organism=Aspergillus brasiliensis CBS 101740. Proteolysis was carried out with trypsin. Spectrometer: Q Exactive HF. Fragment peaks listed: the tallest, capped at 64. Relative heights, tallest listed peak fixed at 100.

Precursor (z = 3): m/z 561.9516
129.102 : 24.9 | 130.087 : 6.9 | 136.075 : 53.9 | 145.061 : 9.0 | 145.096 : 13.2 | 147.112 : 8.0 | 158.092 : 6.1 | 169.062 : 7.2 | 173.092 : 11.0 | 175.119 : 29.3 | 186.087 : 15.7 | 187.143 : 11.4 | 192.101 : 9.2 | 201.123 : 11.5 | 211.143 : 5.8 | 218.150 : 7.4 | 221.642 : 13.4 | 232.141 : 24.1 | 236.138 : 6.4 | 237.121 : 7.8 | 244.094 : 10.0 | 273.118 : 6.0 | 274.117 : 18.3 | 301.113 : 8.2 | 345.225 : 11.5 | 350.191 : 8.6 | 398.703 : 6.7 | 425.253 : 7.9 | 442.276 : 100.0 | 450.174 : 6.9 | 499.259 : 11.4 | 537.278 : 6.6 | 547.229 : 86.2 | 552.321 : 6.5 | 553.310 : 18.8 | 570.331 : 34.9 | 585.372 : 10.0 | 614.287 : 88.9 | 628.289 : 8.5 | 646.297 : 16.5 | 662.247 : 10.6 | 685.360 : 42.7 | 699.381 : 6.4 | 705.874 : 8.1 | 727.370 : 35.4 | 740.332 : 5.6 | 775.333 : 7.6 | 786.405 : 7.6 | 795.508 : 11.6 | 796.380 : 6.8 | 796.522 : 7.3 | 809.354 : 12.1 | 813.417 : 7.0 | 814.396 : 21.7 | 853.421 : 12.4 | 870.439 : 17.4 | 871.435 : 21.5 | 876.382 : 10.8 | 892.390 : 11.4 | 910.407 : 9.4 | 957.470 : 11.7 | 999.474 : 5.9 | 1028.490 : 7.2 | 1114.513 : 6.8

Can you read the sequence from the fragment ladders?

Given a precursor m/z of 561.9516 and a charge of 3+, the neutral mass equals 1682.833 Da.

y ladder, read from the C-terminal end, beginning with water plus a proton (19.018):
y1 175.119: +156.101 = R
y2 232.141: +57.022 = G
y3 345.225: +113.084 = L/I
y4 442.276: +97.051 = P
y5 570.331: +128.055 = Q
y6 685.360: +115.029 = D
y7 813.417: +128.057 = Q
y8 870.439: +57.022 = G
y9 957.470: +87.031 = S
From the end of the y ladder to the whole peptide (MH+): 726.37 = a gap, not read here

The b-ion series, read from the N-terminus, with a start of 1.007 (one proton):
b? 499.259: +498.252 = a gap, not read here
b? 614.287: +115.028 = D
b? 727.370: +113.083 = L/I
b? 814.396: +87.026 = S
b? 999.474: +185.078 = a gap that may be A + N, or G + Q (this step gives no order)
b? 1114.513: +115.039 = D

That gives {498.252}DLSGQDQPLGR; these steps do not settle the rest. Leu and Ile weigh the same, so both are written L.

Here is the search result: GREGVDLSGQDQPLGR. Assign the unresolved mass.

498.252: GREGV, 498.255 by calculation
Total: 1682.834 Da calculated, 1682.833 Da from the precursor.

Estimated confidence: secure
Ion assignments: 175.119: y1 | 232.141: y2 | 345.225: y3 | 442.276: y4 | 221.642: y4++ | 570.331: y5 | 685.360: y6 | 813.417: y7 | 870.439: y8 | 957.470: y9 | 499.259: b5 | 614.287: b6 | 727.370: b7 | 814.396: b8 | 999.474: b10 | 1114.513: b11 | 158.092: y1-NH3 | 425.253: y4-NH3 | 553.310: y5-NH3 | 398.703: b8-H2O++ | 853.421: b9-H2O | 786.405: a8 | 145.061: internal-SG | 186.087: internal-GQ | 201.123: internal-LS | 211.143: internal-PL | 244.094: internal-QD | 273.118: internal-SGQ | 301.113: internal-GQD